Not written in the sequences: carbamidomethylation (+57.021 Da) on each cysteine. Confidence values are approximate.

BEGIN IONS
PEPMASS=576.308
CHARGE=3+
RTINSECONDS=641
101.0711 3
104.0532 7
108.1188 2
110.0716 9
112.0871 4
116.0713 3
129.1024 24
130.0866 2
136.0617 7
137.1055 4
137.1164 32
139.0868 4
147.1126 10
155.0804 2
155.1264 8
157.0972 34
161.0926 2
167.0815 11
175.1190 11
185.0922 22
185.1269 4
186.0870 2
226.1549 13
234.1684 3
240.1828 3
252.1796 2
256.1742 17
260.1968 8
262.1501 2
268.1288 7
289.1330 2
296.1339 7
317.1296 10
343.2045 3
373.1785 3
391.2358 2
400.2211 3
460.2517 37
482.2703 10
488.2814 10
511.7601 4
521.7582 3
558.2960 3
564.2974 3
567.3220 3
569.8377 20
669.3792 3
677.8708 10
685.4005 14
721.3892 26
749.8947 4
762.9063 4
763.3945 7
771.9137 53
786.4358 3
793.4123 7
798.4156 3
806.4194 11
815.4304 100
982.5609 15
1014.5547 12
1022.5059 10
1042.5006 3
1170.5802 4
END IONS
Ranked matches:
* PSTSTDRPVTPKPTSR [near certain, 99%]
Modifications: none; Calculated monoisotopic mass: 1725.9010 Da; From protein: Mediator of DNA damage checkpoint protein 1 (MDC1, Q14676); Species: Homo sapiens; Stretches of unproven order: T5-D6, P8-V9, P11-K12, P13-T14
Explained peaks: 815.4304: y15²⁺; 771.9137: y14²⁺; 460.2517: y4; 157.0972: a2; 721.3892: y13²⁺; 185.0922: b2; 569.8377: y10²⁺; 982.5609: y9; 685.4005: y6; 226.1549: internal-PK; 806.4194: y15-H2O²⁺; 175.1190: y1; 167.0815: b2-H2O; 677.8708: y12²⁺; 268.1288: b3-H2O; 763.3945: y14-NH3²⁺; 762.9063: y14-H2O²⁺; 112.0871: immonium R-NH3; 1042.5006: b10; 343.2045: y6²⁺; 786.4358: y7; 521.7582: b10²⁺; 373.1785: b4; 262.1501: y2

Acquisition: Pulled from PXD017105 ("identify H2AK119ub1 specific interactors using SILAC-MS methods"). The sample was obtained from Homo sapiens. Sample conditions: strain: HEK293T; material: nuclear extract pull-down; extract: mononucleosome pull-down, in-gel digest; bait: H2AK119ub1 mononucleosome and unmodified H2A mononucleosome mixed. Proteolysis was carried out with trypsin. Peptides were fragmented with HCD and the spectra were recorded on Q Exactive.